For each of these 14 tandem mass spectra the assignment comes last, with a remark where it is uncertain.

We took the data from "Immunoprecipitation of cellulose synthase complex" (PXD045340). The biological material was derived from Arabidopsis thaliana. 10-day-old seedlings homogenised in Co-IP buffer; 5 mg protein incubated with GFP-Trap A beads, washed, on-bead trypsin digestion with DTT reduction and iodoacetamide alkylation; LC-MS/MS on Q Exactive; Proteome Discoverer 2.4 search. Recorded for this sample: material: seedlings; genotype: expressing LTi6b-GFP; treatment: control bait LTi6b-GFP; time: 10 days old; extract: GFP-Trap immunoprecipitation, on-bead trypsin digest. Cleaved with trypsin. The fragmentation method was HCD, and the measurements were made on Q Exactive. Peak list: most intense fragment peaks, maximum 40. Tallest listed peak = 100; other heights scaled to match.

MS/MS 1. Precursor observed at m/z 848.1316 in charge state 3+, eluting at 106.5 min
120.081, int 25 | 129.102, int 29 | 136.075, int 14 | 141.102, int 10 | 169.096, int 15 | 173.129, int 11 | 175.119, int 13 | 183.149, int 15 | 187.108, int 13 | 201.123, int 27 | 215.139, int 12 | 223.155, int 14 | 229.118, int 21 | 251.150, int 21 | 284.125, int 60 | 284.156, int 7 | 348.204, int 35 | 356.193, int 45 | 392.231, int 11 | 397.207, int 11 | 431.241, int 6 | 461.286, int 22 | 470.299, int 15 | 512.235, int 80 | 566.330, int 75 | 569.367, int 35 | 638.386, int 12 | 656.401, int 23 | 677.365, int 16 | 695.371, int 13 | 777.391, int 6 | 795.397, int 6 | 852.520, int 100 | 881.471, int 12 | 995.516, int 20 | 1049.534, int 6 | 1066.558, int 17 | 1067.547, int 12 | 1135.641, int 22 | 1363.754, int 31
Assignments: 356.193 y(3) +HIS, 566.330 y(5) +PL, 695.371 y(6) +E, 881.471 y(8) +SV, 995.516 y(9) +N, 1066.558 y(10) +A, 470.299 b(4), 569.367 b(5) +V, 656.401 b(6) +S, 852.520 b(8) +PV, 1135.641 b(11) +PAD, 1363.754 b(13) +ID, 201.123 y(2)-H2O, 677.365 y(6)-H2O, 1049.534 y(10)-NH3, 638.386 b(6)-H2O, 141.102 int PA-CO, 169.096 int PA, 187.108 int VS, 223.155 int LH-CO, 229.118 int EV, 251.150 int LH, 284.125 int PAD, 348.204 int PLH, 397.207 int PADI, 461.286 int PLHI, 512.235 int PADID
Ranked matches:
#1 KLEVVSPVPADIDIANSVEPLHIS - secure
Intensity explained: 82%
Observed mass: 2541.373 Da
Residues whose order the peaks leave open: K1-V4, P7-V8, P9-D11, I12-D13, S17-V18, P20-L21, H22-S24

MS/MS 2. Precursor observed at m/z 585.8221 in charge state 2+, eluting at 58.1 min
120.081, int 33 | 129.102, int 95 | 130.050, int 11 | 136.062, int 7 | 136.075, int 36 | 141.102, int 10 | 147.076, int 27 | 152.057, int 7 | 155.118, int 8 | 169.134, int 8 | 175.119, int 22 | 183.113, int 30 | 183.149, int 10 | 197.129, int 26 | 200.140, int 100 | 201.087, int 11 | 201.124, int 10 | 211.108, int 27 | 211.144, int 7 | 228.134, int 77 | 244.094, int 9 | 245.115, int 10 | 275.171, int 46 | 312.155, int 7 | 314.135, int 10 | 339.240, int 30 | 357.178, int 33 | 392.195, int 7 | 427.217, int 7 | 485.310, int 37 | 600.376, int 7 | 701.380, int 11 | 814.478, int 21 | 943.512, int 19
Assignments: 147.076 y(1) +Q, 275.171 y(2) +K, 485.310 y(4) +PI, 701.380 y(6) +SE, 943.512 y(8) +EL, 228.134 b(2) +NL, 357.178 b(3) +E, 130.050 y(1)-NH3, 211.108 b(2)-NH3, 200.140 a(2), 183.113 int LS-H2O, 183.149 int PI-CO, 201.124 int LS, 211.144 int PI, 314.135 int SEP, 339.240 int PIK, 427.217 int LSEP
Ranked matches:
#1 NLELSEPIKQ - secure
Intensity explained: 60%
Observed mass: 1169.630 Da
Residues whose order the peaks leave open: N1-L2, S5-E6, P7-I8

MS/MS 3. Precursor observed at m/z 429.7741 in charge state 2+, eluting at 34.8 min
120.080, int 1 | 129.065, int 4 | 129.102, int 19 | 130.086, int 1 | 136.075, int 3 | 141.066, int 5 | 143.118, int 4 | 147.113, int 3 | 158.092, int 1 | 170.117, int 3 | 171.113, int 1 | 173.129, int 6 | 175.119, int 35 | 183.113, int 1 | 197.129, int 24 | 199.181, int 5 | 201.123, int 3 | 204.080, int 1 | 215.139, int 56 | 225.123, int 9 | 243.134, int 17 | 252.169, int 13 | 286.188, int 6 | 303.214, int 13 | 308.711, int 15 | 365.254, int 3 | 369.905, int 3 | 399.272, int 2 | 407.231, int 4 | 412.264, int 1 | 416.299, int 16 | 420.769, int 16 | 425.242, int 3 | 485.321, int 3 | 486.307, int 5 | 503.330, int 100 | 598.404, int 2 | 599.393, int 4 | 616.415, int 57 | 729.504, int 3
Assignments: 175.119 y(1) +R, 303.214 y(2) +K, 416.299 y(3) +L, 503.330 y(4) +S, 252.169 y(4) 2+, 616.415 y(5) +I, 308.711 y(5) 2+, 729.504 y(6) +L, 365.254 y(6) 2+, 243.134 b(2) +EL, 158.092 y(1)-NH3, 286.188 y(2)-NH3, 399.272 y(3)-NH3, 485.321 y(4)-H2O, 486.307 y(4)-NH3, 598.404 y(5)-H2O, 599.393 y(5)-NH3, 225.123 b(2)-H2O, 425.242 b(4)-H2O, 215.139 a(2), 420.769 parent-H2O 2+, 173.129 int IS-CO, 183.113 int IS-H2O, 201.123 int IS
Ranked matches:
#1 ELISLKR - probable
Intensity explained: 82%
Observed mass: 857.534 Da
Residues whose order the peaks leave open: none

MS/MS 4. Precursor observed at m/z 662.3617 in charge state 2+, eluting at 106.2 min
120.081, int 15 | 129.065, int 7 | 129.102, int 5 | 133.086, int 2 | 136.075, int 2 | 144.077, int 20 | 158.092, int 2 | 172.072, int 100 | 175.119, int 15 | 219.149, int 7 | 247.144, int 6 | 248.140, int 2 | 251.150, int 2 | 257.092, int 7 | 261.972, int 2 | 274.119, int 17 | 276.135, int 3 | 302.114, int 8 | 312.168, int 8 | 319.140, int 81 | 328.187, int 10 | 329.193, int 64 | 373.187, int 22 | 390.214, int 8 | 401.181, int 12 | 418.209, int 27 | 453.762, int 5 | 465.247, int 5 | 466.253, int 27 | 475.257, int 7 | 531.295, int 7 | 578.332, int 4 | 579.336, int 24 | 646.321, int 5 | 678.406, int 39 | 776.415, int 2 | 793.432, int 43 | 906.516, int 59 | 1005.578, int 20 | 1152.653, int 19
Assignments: 175.119 y(1) +R, 329.193 y(3) +PG, 466.253 y(4) +H, 579.336 y(5) +L, 678.406 y(6) +V, 793.432 y(7) +D, 906.516 y(8) +I, 453.762 y(8) 2+, 1005.578 y(9) +V, 1152.653 y(10) +F, 172.072 b(1) +[Carbamyl]-Q, 319.140 b(2) +F, 418.209 b(3) +V, 531.295 b(4) +I, 646.321 b(5) +D, 158.092 y(1)-NH3, 312.168 y(3)-NH3, 302.114 b(2)-NH3, 401.181 b(3)-NH3, 144.077 a(1), 390.214 a(3), 219.149 int FV-CO, 247.144 int FV, 251.150 int LH, 328.187 int VID, 465.247 int DVLH, 475.257 int FVID, 120.081 immonium F
Ranked matches:
#1 [Carbamyl]-QFVIDVLHPGR - probable
Intensity explained: 89%
Observed mass: 1322.709 Da
Residues whose order the peaks leave open: P9-G10

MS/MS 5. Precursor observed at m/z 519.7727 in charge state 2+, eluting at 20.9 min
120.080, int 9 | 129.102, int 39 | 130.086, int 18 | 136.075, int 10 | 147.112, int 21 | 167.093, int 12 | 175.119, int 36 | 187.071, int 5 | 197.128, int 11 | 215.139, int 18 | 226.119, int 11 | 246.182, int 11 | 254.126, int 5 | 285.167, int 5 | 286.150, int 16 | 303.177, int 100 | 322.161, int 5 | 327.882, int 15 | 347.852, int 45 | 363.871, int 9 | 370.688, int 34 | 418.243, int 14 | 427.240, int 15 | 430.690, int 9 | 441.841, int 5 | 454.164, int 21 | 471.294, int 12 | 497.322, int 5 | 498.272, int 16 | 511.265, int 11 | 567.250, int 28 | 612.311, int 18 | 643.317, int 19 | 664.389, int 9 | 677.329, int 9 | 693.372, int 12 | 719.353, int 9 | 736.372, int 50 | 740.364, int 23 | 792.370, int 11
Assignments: 175.119 y(1) +R, 303.177 y(2) +Q, 612.311 y(5) +PPD, 427.240 b(3) +[Carbamyl]-LNR, 736.372 b(6) +PPD, 285.167 y(2)-H2O, 286.150 y(2)-NH3, 719.353 b(6)-NH3, 129.102 a(1), 511.265 parent-NH3 2+
Ranked matches:
#1 [Carbamyl]-LNRPPDQR - outside chance
Observed mass: 1037.531 Da

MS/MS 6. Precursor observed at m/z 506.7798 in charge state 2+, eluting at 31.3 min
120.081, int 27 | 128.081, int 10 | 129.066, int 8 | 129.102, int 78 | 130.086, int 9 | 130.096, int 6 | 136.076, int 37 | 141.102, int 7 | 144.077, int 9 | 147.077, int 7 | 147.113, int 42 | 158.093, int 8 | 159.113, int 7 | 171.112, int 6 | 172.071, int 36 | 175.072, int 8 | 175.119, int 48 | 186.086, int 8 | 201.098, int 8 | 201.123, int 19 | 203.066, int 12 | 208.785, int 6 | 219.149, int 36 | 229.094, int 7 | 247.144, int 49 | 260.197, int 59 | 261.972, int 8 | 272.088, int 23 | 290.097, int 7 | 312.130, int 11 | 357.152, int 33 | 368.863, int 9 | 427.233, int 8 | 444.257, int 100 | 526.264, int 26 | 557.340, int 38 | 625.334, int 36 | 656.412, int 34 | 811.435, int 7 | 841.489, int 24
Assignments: 175.119 y(1) +R, 444.257 y(4) +PTA, 557.340 y(5) +I, 656.412 y(6) +V, 841.489 y(8) +GQ, 172.071 b(2) +[Carbamidomethyl]-GG, 229.094 b(3) +G, 357.152 b(4) +Q, 158.093 y(1)-NH3, 427.233 y(4)-NH3, 144.077 a(2), 201.098 a(3)
Ranked matches:
#1 [Carbamidomethyl]-GGGQVIPTAR - favoured
Observed mass: 1011.545 Da

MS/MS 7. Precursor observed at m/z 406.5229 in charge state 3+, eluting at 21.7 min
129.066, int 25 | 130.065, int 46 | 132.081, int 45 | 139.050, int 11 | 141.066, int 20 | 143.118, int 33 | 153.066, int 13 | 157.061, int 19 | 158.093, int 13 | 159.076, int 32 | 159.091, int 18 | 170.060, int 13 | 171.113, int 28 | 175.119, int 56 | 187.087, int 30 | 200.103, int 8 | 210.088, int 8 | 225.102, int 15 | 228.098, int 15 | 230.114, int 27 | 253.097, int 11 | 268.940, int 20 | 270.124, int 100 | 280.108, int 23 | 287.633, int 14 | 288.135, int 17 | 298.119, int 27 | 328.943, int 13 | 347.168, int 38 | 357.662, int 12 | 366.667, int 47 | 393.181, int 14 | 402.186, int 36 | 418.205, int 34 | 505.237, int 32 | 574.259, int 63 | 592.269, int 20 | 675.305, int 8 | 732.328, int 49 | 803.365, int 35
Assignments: nothing assigned
Ranked matches: unknown
Observed mass: 1216.547 Da

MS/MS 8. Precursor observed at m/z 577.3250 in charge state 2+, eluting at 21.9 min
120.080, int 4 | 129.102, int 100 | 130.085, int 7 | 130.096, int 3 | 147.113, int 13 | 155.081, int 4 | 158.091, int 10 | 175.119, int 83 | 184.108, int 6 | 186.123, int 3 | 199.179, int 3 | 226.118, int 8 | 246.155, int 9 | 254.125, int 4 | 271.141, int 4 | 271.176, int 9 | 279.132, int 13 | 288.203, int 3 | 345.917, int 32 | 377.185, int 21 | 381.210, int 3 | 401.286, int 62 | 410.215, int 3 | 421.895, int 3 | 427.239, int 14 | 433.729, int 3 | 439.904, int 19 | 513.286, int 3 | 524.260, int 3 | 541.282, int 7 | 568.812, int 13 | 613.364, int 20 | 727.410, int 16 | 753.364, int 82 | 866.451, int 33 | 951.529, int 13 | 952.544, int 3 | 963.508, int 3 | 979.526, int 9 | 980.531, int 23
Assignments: 175.119 y(1) +R, 288.203 y(2) +I, 401.286 y(3) +L, 613.364 y(5) +PD, 727.410 y(6) +N, 271.141 b(2) +[Carbamidomethyl]-VN, 427.239 b(3) +R, 541.282 b(4) +N, 753.364 b(6) +PD, 377.185 b(6) 2+, 866.451 b(7) +L, 433.729 b(7) 2+, 979.526 b(8) +I, 158.091 y(1)-NH3, 271.176 y(2)-NH3, 980.531 y(8)-NH3, 410.215 b(3)-NH3, 524.260 b(4)-NH3, 129.102 a(1), 513.286 a(4), 568.812 parent-NH3 2+
Ranked matches:
#1 [Carbamidomethyl]-VNRNPDLIR - favoured
Observed mass: 1152.635 Da

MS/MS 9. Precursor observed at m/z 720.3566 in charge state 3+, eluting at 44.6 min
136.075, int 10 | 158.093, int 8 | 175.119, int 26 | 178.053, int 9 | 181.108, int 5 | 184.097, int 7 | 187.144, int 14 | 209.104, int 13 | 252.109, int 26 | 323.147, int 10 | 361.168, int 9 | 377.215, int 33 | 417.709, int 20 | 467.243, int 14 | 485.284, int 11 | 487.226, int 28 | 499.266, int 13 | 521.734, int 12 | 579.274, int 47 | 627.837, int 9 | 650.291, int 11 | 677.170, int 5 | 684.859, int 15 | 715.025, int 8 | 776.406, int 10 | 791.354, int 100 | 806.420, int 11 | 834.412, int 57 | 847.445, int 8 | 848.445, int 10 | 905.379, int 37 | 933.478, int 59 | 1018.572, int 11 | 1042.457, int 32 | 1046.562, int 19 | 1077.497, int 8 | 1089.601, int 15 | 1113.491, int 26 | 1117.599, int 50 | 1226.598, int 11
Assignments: 175.119 y(1) +R, 377.215 y(3) +TT, 579.274 y(5) +SD, 791.354 y(7) +PD, 1042.457 y(9) +HN, 521.734 y(9) 2+, 1113.491 y(10) +A, 158.093 b(3) 2+ +RAS, 487.226 b(5) +GD, 650.291 b(6) +Y, 361.168 b(7) 2+ +A, 834.412 b(8) +I, 417.709 b(8) 2+, 933.478 b(9) +V, 467.243 b(9) 2+, 1046.562 b(10) +I, 1117.599 b(11) +A, 627.837 b(12) 2+ +H, 684.859 b(13) 2+ +N, 806.420 a(8), 1018.572 a(10), 1089.601 a(11), 181.108 int AH-CO, 209.104 int AH, 252.109 int HN, 323.147 int AHN, 136.075 immonium Y
Ranked matches:
#1 RASGDYAIVIAHNPDSDTTR - secure
Intensity explained: 82%
Protein's organism: Arabidopsis thaliana
Observed mass: 2158.048 Da
Residues whose order the peaks leave open: R1-S3, G4-D5, P14-D15, S16-D17

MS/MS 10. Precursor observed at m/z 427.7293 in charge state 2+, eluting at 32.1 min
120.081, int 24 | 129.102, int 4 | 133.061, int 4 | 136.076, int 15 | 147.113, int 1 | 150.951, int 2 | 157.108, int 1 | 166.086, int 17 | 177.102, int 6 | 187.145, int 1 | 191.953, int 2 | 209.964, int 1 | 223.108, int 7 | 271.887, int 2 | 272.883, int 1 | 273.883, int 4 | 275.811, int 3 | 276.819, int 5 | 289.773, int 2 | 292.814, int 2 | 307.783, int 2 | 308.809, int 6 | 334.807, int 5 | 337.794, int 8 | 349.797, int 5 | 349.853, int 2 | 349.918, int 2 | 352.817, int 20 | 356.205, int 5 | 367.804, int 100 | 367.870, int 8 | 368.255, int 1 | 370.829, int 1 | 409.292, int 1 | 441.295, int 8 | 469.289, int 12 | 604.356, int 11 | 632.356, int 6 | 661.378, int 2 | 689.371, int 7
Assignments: 166.086 y(1) +F, 223.108 y(2) +G, 356.205 b(3) +RQA, 469.289 b(4) +L, 632.356 b(5) +Y, 689.371 b(6) +G, 441.295 a(4), 604.356 a(5), 661.378 a(6), 120.081 immonium F, 136.076 immonium Y
Ranked matches:
#1 RQALYGF - probable
Intensity explained: 36%
Observed mass: 853.444 Da
Residues whose order the peaks leave open: R1-A3

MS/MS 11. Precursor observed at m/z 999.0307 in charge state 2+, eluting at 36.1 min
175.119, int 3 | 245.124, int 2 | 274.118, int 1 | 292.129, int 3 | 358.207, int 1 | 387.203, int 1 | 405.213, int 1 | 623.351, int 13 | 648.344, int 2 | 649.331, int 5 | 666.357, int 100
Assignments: 175.119 y(1) +R, 666.357 y(5), 648.344 y(5)-H2O, 649.331 y(5)-NH3
Ranked matches:
#1 LTSHLELHRKDYLSQR selected as M+1 - outside chance
#2 LTSHLELHRKDYLSQ[Deamidated]R - outside chance
A deamidated peptide is hard to tell from a heavier isotope of the unmodified one.
Observed mass: 1996.047 Da (M+1 peak)

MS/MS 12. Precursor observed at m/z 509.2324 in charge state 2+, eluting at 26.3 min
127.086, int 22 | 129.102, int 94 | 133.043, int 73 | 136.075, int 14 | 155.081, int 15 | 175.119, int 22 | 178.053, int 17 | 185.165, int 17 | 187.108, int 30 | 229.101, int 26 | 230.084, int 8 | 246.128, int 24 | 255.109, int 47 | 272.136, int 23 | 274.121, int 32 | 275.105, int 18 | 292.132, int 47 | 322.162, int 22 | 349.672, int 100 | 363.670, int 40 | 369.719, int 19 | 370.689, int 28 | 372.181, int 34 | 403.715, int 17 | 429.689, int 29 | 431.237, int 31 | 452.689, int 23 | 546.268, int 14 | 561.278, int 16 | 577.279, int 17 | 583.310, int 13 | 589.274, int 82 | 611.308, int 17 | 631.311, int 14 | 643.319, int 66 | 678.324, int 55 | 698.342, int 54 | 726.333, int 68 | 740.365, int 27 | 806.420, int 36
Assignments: 292.132 y(2) +C[Carbamidomethyl]L, 272.136 b(2) +DR, 589.274 b(5) +PYG, 726.333 b(6) +H, 363.670 b(6) 2+, 274.121 y(2)-H2O, 255.109 b(2)-NH3, 561.278 a(5), 698.342 a(6), 133.043 immonium C(cam), 136.075 immonium Y
Ranked matches:
#1 DRPYGHC[Carbamidomethyl]L - outside chance
Observed mass: 1016.450 Da

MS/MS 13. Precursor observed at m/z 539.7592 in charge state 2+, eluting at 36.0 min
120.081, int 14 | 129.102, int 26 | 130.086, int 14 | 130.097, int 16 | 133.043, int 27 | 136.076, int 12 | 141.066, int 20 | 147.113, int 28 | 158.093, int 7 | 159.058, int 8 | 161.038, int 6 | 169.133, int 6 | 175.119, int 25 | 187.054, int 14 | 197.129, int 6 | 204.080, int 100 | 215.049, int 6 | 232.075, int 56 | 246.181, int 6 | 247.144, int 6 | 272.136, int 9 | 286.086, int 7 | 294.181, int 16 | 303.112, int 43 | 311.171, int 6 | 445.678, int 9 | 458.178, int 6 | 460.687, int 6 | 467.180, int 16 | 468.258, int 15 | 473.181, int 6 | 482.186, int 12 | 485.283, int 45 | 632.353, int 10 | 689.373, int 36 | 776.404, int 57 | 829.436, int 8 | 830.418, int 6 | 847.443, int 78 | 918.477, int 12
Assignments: 147.113 y(1) +K, 246.181 y(2) +V, 776.404 y(6), 847.443 y(7) +A, 232.075 b(2) +[Carbamyl]-MG, 303.112 b(3) +A, 129.102 y(1)-H2O, 130.086 y(1)-NH3, 829.436 y(7)-H2O, 830.418 y(7)-NH3, 204.080 a(2)
Ranked matches:
#1 [Carbamyl]-MGAENMRVK - favoured
Observed mass: 1077.504 Da

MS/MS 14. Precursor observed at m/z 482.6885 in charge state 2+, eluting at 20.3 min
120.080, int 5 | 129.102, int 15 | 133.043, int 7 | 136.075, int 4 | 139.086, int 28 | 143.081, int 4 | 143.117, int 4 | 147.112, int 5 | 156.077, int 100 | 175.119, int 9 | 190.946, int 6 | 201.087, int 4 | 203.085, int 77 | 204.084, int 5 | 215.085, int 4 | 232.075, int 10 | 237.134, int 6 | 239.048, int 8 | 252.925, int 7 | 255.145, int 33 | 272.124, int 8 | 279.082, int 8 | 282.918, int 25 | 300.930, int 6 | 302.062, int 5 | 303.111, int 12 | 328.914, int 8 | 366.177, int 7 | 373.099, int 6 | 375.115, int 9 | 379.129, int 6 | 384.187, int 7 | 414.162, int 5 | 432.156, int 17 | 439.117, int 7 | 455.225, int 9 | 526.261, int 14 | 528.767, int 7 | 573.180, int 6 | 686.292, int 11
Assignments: 156.077 y(1) +H, 255.145 y(2) +V, 384.187 y(3) +E, 455.225 y(4) +A, 526.261 y(5) +A, 686.292 y(6) +C[Carbamidomethyl], 279.082 b(2) +M[Oxidation]M, 439.117 b(3) +C[Carbamidomethyl], 237.134 y(2)-H2O, 366.177 y(3)-H2O, 215.085 b(2)-CH4SO, 375.115 b(3)-CH4SO, 272.124 int AAE, 303.111 int C[Carbamidomethyl]AA, 432.156 int C[Carbamidomethyl]AAE, 133.043 immonium C(cam)
Ranked matches:
#1 M[Oxidation]MC[Carbamidomethyl]AAEVH - favoured
#2 MM[Oxidation]C[Carbamidomethyl]AAEVH - outside chance
Same sequence; the site is what is uncertain.
Observed mass: 963.362 Da